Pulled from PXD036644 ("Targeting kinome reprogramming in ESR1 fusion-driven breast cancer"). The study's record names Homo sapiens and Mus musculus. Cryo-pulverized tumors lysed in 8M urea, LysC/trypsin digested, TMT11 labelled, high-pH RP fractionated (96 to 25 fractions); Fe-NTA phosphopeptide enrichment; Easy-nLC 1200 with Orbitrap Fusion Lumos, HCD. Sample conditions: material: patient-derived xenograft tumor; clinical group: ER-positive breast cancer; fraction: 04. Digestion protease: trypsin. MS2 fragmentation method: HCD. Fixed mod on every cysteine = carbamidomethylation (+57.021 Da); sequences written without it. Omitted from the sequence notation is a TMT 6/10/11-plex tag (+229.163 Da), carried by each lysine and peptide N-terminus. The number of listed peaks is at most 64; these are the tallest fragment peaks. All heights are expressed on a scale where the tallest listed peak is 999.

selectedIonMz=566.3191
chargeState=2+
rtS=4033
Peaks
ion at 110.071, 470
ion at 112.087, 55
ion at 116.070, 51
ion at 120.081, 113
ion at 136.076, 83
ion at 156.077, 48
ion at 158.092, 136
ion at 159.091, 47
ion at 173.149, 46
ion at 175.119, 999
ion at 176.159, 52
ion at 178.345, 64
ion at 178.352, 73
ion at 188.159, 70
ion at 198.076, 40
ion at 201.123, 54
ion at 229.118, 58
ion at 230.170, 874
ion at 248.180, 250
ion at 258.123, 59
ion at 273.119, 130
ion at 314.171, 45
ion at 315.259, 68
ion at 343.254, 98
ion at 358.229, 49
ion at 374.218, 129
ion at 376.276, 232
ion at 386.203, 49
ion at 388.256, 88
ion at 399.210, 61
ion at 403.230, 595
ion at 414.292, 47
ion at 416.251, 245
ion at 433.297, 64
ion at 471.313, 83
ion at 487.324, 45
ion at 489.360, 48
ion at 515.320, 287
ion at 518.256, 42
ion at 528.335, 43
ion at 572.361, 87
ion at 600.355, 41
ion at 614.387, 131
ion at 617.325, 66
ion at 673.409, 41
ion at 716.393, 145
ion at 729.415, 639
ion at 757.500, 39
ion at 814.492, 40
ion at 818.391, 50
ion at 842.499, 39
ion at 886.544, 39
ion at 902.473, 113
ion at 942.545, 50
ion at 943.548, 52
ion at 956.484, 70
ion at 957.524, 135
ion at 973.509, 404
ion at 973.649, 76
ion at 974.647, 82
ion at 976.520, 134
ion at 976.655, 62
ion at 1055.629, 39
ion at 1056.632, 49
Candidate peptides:
* WVVDLDR, probability 99%
Modifications: only the fixed ones | Precursor mass error: -4.5 ppm | Cleavages seen: 6 of 6 | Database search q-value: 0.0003 | Order taken from the database: none
Ions assigned: 175.119 [y1+] | 230.170 [whole tag] | 729.415 [b4+] | 403.230 [y3+] | 515.320 [b2+] | 416.251 [b1+] | 716.393 [y6+] | 158.092 [y1-NH3+] | 957.524 [b6+] | 614.387 [b3+] | 273.119 [y2-NH3+] | 388.256 [a1+] | 617.325 [y5+] | 229.118 [DL internal] | 112.087 [immonium R-NH3] | 201.123 [DL-CO internal] | 386.203 [y3-NH3+] | 159.091 [immonium W] | 314.171 [VVD internal] | 487.324 [a2+] | 518.256 [y4+] | 842.499 [b5+]
Likely interfering peptide: QLTLEQLHAVEISAVHSR (4+), giving 399.210 [y3+] | 471.313 [b2+] | 572.361 [b3+] | 814.492 [b5+] | 942.545 [b6+] | 1055.629 [b7+]